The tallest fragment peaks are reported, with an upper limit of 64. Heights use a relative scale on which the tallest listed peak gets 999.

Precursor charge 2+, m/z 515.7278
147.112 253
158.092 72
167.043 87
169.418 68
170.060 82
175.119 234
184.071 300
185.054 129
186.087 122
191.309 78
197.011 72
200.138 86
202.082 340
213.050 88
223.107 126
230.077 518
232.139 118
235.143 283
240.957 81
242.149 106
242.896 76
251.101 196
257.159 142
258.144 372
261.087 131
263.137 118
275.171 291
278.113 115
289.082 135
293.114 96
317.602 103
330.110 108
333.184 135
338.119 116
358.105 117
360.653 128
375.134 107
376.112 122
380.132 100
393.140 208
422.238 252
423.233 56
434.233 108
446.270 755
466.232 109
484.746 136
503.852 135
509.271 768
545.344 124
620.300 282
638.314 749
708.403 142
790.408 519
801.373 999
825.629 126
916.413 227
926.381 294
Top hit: NDYESFQK 0.99
Chemical formula: C45H63N11O17
Theoretical neutral mass: 1029.4403 Da
Error: +0.7 ppm
Explained intensity: 49%
Cleavages seen: 7 of 7
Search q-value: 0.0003
Precursor neutral mass: 1029.441 Da
Residues the ladder does not order: none
Ions assigned:
147.112: y1 +K
275.171: y2 +Q
422.238: y3 +F
509.271: y4 +S
638.314: y5 +E
801.373: y6 +Y
916.413: y7 +D
230.077: b2 +ND
393.140: b3 +Y
257.159: y2-H2O
258.144: y2-NH3
620.300: y5-H2O
213.050: b2-NH3
375.134: b3-H2O
376.112: b3-NH3
202.082: a2
293.114: internal YE

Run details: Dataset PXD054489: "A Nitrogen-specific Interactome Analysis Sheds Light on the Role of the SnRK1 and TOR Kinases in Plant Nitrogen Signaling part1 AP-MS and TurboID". Derived from Arabidopsis thaliana. AP-MS: IgG magnetic bead purification of GSrhino baits, on-bead Trypsin/Lys-C digest. PL-MS: TurboID biotinylation, streptavidin enrichment under denaturing conditions, on-bead digest plus acid elution. Nano-LC on 50 cm µPAC C18 column, Q Exactive DDA top5, positive mode. Conditions of this sample: strain: PSB-D cell culture; material: cell suspension culture cells. Digestion: trypsin. Data were collected on Q Exactive.